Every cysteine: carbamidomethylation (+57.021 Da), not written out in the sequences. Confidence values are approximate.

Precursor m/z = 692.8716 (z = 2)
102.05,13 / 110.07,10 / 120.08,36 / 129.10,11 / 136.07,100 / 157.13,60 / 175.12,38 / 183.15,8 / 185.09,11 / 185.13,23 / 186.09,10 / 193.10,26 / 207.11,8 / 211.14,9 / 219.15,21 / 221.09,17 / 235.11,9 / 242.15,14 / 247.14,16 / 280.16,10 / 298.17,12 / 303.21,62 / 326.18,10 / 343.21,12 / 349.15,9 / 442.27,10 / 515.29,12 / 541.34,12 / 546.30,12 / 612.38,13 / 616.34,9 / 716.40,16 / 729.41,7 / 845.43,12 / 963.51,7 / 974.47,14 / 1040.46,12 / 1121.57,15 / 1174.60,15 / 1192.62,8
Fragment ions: 175.12 [y1], 546.30 [y5], 716.40 [y7], 845.43 [y8], 1174.60 [y11], 211.14 [b2], 298.17 [b3], 280.16 [b3-H2O], 1192.62 [b12-H2O], 183.15 [a2], 102.05 [immonium E]
Possible identities:
  LPSIEEGLGINSR: near certain, 99%
Calculated monoisotopic mass: 1383.7358 Da
Precursor mass error: -5.2 ppm
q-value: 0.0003
Protein: Bifunctional protein GlmU (glmU, A0A0K2GFU2)
Protein positions: 244-256
Neutral mass: 1383.729 Da
Likely also present: ALGYEANYAGTSFLTPDKR, charge 3, m/z 692.01; its peaks: 185.13 [b2], 242.15 [b3], 303.21 [y2], 515.29 [y4], 616.34 [y5], 963.51 [y8]

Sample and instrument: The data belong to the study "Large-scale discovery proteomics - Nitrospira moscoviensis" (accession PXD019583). Sample source (organism): Nitrospira moscoviensis. Conditions of this sample: run type: fraction series; strain: M-1; genome: NZ_CP011801.1; material: cells; medium: NOB mineral salts medium with nitrite; setting: membrane bioreactor, steady state; extract: soluble protein fraction, high pH reversed-phase fractionated; fraction: high pH fraction 4. Digestion enzyme: trypsin. Instrument used: Q Exactive.